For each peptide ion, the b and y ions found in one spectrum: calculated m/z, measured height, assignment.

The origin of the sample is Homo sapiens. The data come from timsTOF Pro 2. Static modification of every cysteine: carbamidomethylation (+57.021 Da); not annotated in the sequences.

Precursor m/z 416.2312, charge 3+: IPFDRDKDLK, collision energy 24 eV
260.1969; 0.23 y2
375.2238; 0.31 y3
494.2484; 1.00 b8(2+)
503.3188; 0.09 y4
518.7747; 0.22 y8(2+)
567.3011; 0.43 y9(2+)
987.4894; 0.11 b8

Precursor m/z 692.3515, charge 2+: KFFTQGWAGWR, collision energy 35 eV
276.1707; 0.24 b2
361.1983; 0.08 y2
418.2197; 0.45 y3
423.2391; 0.19 b3
489.2568; 0.43 y4
524.2867; 0.38 b4
652.3453; 0.21 b5
675.3362; 0.32 y5
732.3576; 1.00 y6
860.4162; 0.38 y7
895.4461; 0.07 b7
961.4639; 0.66 y8
1108.5323; 0.95 y9
1255.6007; 0.71 y10

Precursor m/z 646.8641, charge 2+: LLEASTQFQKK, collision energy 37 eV
227.1754; 0.48 b2
275.2078; 0.09 y2
356.2180; 0.40 b3
403.2664; 0.46 y3
427.2551; 0.36 b4
550.3348; 0.59 y4
678.3933; 0.40 y5
779.4410; 0.59 y6
866.4730; 0.59 y7
937.5101; 0.70 y8
1066.5527; 1.00 y9
1179.6368; 0.31 y10

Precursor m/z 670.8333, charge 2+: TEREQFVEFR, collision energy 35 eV
231.0975; 1.00 b2
322.1874; 0.88 y2
387.1987; 0.55 b3
451.2299; 0.32 y3
516.2413; 0.55 b4
550.2984; 0.30 y4
644.2998; 0.43 b5
697.3668; 0.80 y5
791.3682; 0.32 b6
825.4254; 0.12 y6
954.4680; 0.56 y7
1019.4792; 0.49 b8

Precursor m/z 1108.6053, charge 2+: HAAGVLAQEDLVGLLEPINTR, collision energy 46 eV
280.1404; 1.00 b3
436.2303; 0.26 b5
549.3143; 0.85 b6
600.3464; 0.68 y5
620.3515; 0.48 b7
729.3890; 0.13 y6
748.4100; 0.14 b8
992.4796; 0.15 b10
1012.5786; 0.45 y9
1111.6470; 0.46 y10
1204.6321; 0.28 b12
1224.7311; 0.51 y11
1468.8005; 0.55 y13
1487.8217; 0.13 b15

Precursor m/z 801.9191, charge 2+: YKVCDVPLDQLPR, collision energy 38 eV
272.1717; 0.57 y2
391.2340; 0.78 b3
666.2916; 0.86 b5
765.3600; 1.00 b6
838.4781; 0.14 y7
937.5466; 0.58 y8
975.4968; 0.43 b8
1052.5735; 0.18 y9
1212.6041; 0.15 y10
1311.6726; 0.51 y11

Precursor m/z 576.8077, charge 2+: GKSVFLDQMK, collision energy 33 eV
273.1557; 0.42 b3
278.1533; 0.21 y2
372.2242; 0.30 b4
406.2119; 0.54 y3
519.2925; 0.59 b5
521.2388; 1.00 y4
632.3766; 0.54 b6
634.3229; 0.56 y5
781.3913; 0.47 y6
880.4597; 0.35 y7
967.4918; 0.27 y8

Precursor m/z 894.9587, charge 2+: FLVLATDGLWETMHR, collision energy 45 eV
261.1598; 0.39 b2
312.1779; 0.18 y2
360.2282; 1.00 b3
443.2184; 0.32 y3
473.3122; 0.22 b4
544.2661; 0.41 y4
544.3494; 0.25 b5
645.3970; 0.28 b6
673.3086; 0.20 y5
760.4240; 0.21 b7
859.3879; 0.27 y6
972.4720; 0.06 y7
1029.4934; 0.37 y8
1144.5204; 0.12 y9
1245.5681; 0.23 y10
1316.6052; 0.48 y11
1346.6991; 0.05 b12
1429.6892; 0.16 y12
1528.7577; 0.22 y13

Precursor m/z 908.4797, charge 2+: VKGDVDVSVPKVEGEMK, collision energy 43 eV
278.1533; 0.90 y2
400.2191; 0.67 b4
464.2173; 0.26 y4
499.2875; 0.53 b5
593.2599; 0.56 y5
614.3144; 0.26 b6
692.3284; 0.27 y6
713.3828; 0.62 b7
800.4149; 0.38 b8
899.4833; 0.79 b9
917.4761; 0.73 y8
996.5360; 0.12 b10
1016.5445; 0.12 y9
1103.5765; 0.46 y10
1124.6310; 0.14 b11
1202.6449; 0.14 y11
1223.6995; 0.37 b12
1317.6719; 1.00 y12
1352.7421; 0.33 b13
1416.7402; 0.16 y13
1538.8060; 0.36 b15
1588.7887; 0.40 y15